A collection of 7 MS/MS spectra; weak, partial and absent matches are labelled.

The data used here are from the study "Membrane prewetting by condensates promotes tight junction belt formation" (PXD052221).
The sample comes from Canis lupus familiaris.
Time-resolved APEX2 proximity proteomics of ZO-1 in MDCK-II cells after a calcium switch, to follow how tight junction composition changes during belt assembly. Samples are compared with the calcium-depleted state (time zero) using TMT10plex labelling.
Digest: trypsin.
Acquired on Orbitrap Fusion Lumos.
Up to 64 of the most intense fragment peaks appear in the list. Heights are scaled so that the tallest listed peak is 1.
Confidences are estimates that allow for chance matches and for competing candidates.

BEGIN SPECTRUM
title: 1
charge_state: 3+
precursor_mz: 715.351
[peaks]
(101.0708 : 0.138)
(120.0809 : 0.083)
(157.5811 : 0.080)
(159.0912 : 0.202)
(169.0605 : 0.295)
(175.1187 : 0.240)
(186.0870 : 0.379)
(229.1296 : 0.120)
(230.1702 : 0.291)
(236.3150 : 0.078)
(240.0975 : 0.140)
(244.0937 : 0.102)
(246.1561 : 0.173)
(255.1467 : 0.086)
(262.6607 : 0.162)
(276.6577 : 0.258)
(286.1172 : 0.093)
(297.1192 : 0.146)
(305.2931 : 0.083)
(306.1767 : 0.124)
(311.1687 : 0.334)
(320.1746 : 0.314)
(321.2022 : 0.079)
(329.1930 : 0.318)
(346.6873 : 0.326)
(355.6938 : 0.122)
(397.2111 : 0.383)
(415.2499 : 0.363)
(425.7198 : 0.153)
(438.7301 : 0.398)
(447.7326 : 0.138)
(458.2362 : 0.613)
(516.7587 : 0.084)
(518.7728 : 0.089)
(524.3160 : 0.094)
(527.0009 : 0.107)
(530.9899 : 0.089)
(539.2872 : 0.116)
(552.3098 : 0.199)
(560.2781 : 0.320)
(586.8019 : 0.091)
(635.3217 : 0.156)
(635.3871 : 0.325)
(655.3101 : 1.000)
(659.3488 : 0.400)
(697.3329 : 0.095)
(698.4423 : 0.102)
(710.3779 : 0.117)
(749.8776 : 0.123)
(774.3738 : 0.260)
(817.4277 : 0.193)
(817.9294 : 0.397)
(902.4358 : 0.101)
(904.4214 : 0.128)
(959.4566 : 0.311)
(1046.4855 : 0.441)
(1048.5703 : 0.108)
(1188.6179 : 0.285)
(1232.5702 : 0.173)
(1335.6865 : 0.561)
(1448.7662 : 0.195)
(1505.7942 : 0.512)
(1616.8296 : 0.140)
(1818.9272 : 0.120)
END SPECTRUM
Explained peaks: 101.0708 -> Imm-Q; 159.0912 -> Imm-W; 175.1187 -> y(1); 186.0870 -> GGA internal; 229.1296 -> y(2)-NH3; 230.1702 -> intact tag; 246.1561 -> y(2); 276.6577 -> b(3)²⁺; 311.1687 -> b(4)-H2O²⁺; 320.1746 -> b(4)²⁺; 346.6873 -> b(5)-H2O²⁺; 355.6938 -> b(5)²⁺; 397.2111 -> b(6)-H2O²⁺; 415.2499 -> b(2); 447.7326 -> b(7)-H2O²⁺; 524.3160 -> a(3); 552.3098 -> b(3); 560.2781 -> y(6); 659.3488 -> y(7); 710.3779 -> b(5); 774.3738 -> y(8); 902.4358 -> y(9); 959.4566 -> y(10); 1046.4855 -> y(11); 1232.5702 -> y(12)
Best match: [TMT6plex]-NAHSATTWSGQDVGGAEAR (confidence 75%)
Neutral mass: 2143.031 Da

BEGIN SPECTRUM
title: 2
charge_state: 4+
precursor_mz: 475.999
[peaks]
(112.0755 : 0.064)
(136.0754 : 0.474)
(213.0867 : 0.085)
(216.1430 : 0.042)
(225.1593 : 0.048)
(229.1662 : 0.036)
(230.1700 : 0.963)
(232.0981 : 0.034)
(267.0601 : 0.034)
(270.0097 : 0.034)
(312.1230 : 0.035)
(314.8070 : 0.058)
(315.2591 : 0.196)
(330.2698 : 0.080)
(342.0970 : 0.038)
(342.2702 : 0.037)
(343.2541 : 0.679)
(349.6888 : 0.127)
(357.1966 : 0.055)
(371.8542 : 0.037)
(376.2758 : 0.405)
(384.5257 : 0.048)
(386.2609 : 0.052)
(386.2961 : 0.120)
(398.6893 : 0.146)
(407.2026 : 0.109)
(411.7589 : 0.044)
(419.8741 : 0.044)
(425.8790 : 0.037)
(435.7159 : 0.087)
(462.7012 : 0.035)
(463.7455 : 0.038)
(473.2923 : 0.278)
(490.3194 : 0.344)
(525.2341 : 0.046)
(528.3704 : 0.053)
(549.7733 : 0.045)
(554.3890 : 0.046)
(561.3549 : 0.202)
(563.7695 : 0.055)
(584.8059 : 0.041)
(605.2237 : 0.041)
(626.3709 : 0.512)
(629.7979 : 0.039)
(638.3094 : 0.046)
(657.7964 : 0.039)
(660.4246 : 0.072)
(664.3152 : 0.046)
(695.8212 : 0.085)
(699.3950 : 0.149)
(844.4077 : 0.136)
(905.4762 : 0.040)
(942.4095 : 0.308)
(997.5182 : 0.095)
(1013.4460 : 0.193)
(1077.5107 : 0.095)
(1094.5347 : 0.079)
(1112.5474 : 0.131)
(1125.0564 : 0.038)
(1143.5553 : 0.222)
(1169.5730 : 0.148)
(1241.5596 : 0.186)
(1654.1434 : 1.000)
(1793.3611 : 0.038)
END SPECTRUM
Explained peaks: 136.0754 -> Imm-Y; 213.0867 -> PD internal; 230.1700 -> intact tag; 315.2591 -> a(1); 343.2541 -> b(1); 376.2758 -> y(1); 386.2961 -> a(2); 398.6893 -> y(5)-NH3²⁺; 407.2026 -> y(5)²⁺; 463.7455 -> y(6)²⁺; 473.2923 -> y(2)-NH3; 490.3194 -> y(2); 561.3549 -> y(3); 626.3709 -> b(4); 629.7979 -> y(9)-NH3²⁺; 638.3094 -> y(9)²⁺; 660.4246 -> y(4); 695.8212 -> y(10)²⁺; 997.5182 -> y(7); 1094.5347 -> y(8)-H2O; 1112.5474 -> y(8); 1241.5596 -> b(9)
Best match: [TMT6plex]-LAPDYDALDVANK[TMT6plex] and a calcium ion in place of two protons (+37.947 Da), position not fixed by the fragments (confidence 90%)
Neutral mass: 1899.967 Da

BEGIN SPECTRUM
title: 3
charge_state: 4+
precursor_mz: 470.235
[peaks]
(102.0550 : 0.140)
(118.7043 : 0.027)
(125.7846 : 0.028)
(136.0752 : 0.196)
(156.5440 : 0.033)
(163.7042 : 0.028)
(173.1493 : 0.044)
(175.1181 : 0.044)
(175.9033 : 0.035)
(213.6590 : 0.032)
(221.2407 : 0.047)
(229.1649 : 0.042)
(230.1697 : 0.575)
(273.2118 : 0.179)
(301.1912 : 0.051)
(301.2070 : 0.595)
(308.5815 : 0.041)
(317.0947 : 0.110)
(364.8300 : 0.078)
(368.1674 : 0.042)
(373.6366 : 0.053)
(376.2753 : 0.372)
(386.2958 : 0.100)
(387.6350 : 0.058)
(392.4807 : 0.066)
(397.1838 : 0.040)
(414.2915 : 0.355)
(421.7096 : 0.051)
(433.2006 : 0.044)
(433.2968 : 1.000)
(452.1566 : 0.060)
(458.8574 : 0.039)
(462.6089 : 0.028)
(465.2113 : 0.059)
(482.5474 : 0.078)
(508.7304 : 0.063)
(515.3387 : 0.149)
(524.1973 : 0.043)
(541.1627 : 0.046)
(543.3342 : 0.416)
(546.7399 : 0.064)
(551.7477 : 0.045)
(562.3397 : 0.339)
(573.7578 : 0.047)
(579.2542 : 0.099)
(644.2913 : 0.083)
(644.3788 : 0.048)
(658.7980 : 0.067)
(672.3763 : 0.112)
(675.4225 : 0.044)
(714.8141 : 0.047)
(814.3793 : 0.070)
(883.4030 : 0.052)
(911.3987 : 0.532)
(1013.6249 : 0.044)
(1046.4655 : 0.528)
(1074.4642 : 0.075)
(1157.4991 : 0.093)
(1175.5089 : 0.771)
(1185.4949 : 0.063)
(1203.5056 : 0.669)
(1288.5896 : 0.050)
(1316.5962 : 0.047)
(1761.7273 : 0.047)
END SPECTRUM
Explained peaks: 102.0550 -> Imm-E; 136.0752 -> Imm-Y; 230.1697 -> intact tag; 273.2118 -> a(1); 301.2070 -> b(1); 376.2753 -> y(1); 386.2958 -> a(2); 414.2915 -> b(2); 433.2968 -> y(2); 515.3387 -> a(3); 543.3342 -> b(3); 562.3397 -> y(3); 675.4225 -> y(4); 883.4030 -> a(6); 911.3987 -> b(6); 1046.4655 -> a(7); 1074.4642 -> b(7); 1175.5089 -> a(8); 1185.4949 -> b(8)-H2O; 1203.5056 -> b(8); 1288.5896 -> a(9); 1316.5962 -> b(9)
Best match: [TMT6plex]-ALEESNYELEGK[TMT6plex] plus a calcium ion in place of two protons (+37.947 Da), site not determined (confidence 90%)
Neutral mass: 1876.911 Da

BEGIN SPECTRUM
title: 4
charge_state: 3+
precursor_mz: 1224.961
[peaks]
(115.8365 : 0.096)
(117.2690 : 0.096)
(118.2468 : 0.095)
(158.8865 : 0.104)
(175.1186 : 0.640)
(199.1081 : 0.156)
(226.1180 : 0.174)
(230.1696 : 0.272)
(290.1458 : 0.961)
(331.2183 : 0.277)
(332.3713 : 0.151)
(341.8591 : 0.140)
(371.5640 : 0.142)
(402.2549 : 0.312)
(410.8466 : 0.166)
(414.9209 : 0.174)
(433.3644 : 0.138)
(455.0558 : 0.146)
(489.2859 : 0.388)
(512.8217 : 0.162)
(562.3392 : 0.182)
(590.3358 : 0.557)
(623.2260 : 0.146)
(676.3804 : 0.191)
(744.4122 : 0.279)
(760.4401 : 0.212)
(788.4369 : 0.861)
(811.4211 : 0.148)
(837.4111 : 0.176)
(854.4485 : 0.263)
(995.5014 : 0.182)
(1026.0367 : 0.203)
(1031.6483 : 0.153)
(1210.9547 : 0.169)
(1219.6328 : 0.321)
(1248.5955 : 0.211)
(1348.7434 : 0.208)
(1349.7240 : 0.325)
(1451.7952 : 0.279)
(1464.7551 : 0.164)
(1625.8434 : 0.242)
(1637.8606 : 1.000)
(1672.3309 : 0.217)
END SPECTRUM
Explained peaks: 175.1186 -> y(1); 199.1081 -> TP internal; 226.1180 -> PQ internal; 230.1696 -> intact tag; 290.1458 -> y(2); 331.2183 -> b(1); 402.2549 -> b(2); 489.2859 -> b(3); 562.3392 -> a(4); 590.3358 -> b(4); 760.4401 -> a(6); 788.4369 -> b(6); 1451.7952 -> y(13); 1625.8434 -> b(31)-H2O²⁺; 1637.8606 -> y(15)
Best match: [TMT6plex]-TASTPTPPQTGGGLEPQAN[Deamidated]GETPQVAVVVRPDDR (confidence 85%)
Elemental formula: C153[13C]4H255N44[15N]O56
Explained intensity: 57%
Backbone bonds with an ion: 9 of 33
Protein's organism: Canis lupus
Neutral mass: 3671.861 Da

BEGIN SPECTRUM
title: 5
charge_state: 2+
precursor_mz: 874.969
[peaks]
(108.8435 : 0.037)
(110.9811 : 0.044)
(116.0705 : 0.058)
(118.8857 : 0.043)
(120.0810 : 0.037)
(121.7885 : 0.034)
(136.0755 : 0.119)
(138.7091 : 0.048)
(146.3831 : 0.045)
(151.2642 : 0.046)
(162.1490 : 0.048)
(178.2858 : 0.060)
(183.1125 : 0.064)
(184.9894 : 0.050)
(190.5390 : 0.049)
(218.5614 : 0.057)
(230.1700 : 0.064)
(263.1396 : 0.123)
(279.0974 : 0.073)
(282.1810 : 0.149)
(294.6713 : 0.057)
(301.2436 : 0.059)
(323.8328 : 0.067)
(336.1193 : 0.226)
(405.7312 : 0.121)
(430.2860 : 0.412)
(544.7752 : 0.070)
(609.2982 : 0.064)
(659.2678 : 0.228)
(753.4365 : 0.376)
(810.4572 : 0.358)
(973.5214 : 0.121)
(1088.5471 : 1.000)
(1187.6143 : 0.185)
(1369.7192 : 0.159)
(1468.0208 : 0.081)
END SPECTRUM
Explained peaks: 116.0705 -> y(1); 120.0810 -> Imm-F; 136.0755 -> Imm-Y; 230.1700 -> intact tag; 263.1396 -> y(2); 279.0974 -> YD internal; 301.2436 -> a(1); 336.1193 -> GYD internal; 430.2860 -> b(2); 659.2678 -> PPEGYD internal; 753.4365 -> b(5); 810.4572 -> b(6); 973.5214 -> b(7); 1088.5471 -> b(8); 1187.6143 -> b(9); 1369.7192 -> b(11)-H2O
Best match: [TMT6plex]-VTPPEGYDVVTVFP (confidence 99%)
Elemental formula: C80[13C]4H126N15[15N]O24
Explained intensity: 74%
Backbone bonds with an ion: 8 of 13
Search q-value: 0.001
Neutral mass: 1747.923 Da

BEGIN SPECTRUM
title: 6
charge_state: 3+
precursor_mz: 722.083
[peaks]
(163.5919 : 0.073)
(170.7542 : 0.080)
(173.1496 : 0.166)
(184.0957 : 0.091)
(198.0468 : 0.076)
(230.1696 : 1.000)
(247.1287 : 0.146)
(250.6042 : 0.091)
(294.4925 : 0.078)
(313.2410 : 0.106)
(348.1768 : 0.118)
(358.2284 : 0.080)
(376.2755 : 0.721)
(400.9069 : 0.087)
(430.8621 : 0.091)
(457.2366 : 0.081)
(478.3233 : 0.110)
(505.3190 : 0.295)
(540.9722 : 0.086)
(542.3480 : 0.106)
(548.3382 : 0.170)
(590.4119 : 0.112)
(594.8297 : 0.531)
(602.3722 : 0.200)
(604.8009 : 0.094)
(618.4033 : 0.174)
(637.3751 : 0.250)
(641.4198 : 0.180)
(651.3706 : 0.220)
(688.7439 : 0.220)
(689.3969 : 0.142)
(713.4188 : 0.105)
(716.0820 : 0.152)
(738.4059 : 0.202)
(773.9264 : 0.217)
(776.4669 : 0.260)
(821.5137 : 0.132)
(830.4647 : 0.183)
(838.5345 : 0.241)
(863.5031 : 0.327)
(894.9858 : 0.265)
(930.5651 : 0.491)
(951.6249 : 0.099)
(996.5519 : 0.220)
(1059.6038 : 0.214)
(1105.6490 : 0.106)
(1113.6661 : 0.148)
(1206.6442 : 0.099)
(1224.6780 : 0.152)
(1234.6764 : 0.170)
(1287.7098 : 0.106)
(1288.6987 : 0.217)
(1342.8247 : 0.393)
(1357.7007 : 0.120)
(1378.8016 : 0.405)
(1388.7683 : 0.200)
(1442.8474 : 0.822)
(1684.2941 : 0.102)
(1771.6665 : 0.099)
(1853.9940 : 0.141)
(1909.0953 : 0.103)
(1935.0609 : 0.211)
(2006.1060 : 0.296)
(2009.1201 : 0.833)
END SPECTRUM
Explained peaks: 230.1696 -> intact tag; 376.2755 -> y(1); 505.3190 -> y(2); 594.8297 -> b(5)²⁺; 618.4033 -> y(3); 651.3706 -> b(6)²⁺; 716.0820 -> parent-H2O³⁺; 738.4059 -> b(8)²⁺; 773.9264 -> b(9)²⁺; 776.4669 -> y(5); 830.4647 -> b(10)²⁺; 863.5031 -> y(6); 894.9858 -> b(11)²⁺; 930.5651 -> b(3); 1059.6038 -> b(4); 1234.6764 -> y(9); 1388.7683 -> b(7)
Best match: [TMT6plex]-K[Succinyl]K[TMT6plex]DEELSSALEK[TMT6plex] (confidence 85%)
Elemental formula: C86[13C]12H165N18[15N]3O32
Explained intensity: 41%
Backbone bonds with an ion: 9 of 11
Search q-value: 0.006
Protein's organism: Canis lupus
Neutral mass: 2163.227 Da

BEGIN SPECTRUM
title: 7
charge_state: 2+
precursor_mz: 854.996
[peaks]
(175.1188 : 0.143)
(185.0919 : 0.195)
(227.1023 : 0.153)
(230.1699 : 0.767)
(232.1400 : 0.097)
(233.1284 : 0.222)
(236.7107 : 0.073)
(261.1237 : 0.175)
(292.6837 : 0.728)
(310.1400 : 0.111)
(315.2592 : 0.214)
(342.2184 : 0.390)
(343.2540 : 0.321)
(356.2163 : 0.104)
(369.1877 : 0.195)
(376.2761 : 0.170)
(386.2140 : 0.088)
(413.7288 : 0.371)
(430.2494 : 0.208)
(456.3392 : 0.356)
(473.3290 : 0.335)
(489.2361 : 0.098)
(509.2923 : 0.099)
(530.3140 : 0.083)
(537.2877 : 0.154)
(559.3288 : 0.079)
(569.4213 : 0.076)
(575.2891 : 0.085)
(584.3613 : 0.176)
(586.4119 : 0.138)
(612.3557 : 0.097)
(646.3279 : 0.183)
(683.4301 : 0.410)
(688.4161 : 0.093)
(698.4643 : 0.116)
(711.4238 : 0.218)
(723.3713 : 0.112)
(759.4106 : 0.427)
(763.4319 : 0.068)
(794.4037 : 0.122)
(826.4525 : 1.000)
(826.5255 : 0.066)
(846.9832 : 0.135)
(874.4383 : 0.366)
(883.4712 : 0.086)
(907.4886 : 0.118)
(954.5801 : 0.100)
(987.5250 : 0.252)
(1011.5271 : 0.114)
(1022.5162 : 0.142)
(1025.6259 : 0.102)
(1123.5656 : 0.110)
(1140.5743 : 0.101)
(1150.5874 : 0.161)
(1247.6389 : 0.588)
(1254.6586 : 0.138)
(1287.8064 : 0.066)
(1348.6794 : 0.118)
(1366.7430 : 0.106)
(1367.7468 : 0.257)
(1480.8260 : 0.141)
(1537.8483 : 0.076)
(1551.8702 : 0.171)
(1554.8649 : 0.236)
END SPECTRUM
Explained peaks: 175.1188 -> y(1); 230.1699 -> intact tag; 315.2592 -> a(1); 343.2540 -> b(1); 356.2163 -> LLE internal; 369.1877 -> y(3)-NH3; 386.2140 -> y(3); 413.7288 -> y(8)²⁺; 456.3392 -> b(2); 569.4213 -> b(3); 698.4643 -> b(4); 826.4525 -> y(8); 826.5255 -> b(5); 883.4712 -> y(9); 954.5801 -> b(7); 1011.5271 -> y(10); 1025.6259 -> b(8); 1140.5743 -> y(11); 1366.7430 -> y(13)
Best match: [TMT6plex]-LLLEQGAAVAQPNR (confidence 99%)
Elemental formula: C72[13C]4H130N21[15N]O22
Explained intensity: 34%
Backbone bonds with an ion: 10 of 13
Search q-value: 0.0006
Protein's organism: Canis lupus
Neutral mass: 1707.977 Da